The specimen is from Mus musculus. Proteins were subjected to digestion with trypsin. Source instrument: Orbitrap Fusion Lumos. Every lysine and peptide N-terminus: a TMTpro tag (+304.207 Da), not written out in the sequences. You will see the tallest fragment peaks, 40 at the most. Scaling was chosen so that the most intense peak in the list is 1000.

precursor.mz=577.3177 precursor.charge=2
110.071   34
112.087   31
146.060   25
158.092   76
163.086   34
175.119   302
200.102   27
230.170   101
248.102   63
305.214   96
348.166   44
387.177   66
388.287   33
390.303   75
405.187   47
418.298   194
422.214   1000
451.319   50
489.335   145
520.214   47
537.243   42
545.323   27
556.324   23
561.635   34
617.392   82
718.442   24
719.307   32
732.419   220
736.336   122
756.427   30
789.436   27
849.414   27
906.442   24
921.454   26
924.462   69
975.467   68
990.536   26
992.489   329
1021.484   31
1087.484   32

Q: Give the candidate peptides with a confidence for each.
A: LAQDGW[+3.9949]R
ID confidence: probable

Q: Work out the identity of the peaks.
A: {"175.119": "y_1", "422.214": "y_3", "537.243": "y_4", "736.336": "y_6", "418.298": "b_1", "489.335": "b_2", "617.392": "b_3", "732.419": "b_4", "789.436": "b_5", "158.092": "y_1-17", "348.166": "y_2-17", "405.187": "y_3-17", "520.214": "y_4-17", "719.307": "y_6-17", "390.303": "a_1", "200.102": "internal AQ", "248.102": "internal GW[+3.9949]", "112.087": "Imm-R-17", "305.214": "cleaved tag"}

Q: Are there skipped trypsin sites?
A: Zero missed sites.

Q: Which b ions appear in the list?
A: b1, b2, b3, b4 and b5.

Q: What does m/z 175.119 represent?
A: m/z 175.119 corresponds to y_1, i.e. the last residue (R), charge 1+.